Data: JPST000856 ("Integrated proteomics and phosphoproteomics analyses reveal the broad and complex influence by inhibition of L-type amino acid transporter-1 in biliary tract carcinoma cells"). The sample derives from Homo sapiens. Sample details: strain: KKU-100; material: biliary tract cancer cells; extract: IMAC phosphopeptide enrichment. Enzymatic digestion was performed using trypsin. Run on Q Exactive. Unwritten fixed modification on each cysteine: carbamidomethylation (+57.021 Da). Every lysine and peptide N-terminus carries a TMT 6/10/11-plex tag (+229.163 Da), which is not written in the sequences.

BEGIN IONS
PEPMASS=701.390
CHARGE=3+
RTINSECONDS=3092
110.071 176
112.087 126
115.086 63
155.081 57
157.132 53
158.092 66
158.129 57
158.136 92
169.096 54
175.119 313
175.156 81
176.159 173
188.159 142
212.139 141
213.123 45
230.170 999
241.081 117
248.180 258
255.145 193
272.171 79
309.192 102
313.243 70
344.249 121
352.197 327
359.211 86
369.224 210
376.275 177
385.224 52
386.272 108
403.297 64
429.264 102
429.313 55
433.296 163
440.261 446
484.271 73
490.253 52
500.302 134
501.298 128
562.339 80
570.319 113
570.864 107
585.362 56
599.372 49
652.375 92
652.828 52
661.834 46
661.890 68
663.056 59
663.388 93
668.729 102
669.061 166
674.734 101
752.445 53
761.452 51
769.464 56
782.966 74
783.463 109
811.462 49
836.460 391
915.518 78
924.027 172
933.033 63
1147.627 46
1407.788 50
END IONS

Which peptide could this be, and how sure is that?
RDS(ph)LQKPGLEAPPR, near certain, 99%

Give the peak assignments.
[(112.087, "R-NH3 immonium"), (158.092, "y(1)-NH3+"), (175.119, "y(1)+"), (230.170, "intact tag"), (255.145, "y(2)-NH3+"), (272.171, "y(2)+"), (352.197, "y(3)-NH3+"), (369.224, "y(3)+"), (386.272, "b(1)+"), (440.261, "y(4)+"), (484.271, "b(2)-NH3+"), (501.298, "b(2)+"), (570.319, "b(3)-H3PO4+"), (668.729, "p-H3PO4+++"), (669.061, "p-H3PO4+++ isotope"), (752.445, "y(12)-H3PO4++"), (782.966, "b(10)-H3PO4++"), (783.463, "b(10)-H3PO4++ isotope"), (811.462, "b(5)-H3PO4+"), (836.460, "y(8)+")]

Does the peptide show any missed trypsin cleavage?
The chain stayed uncut after R1, which makes 1.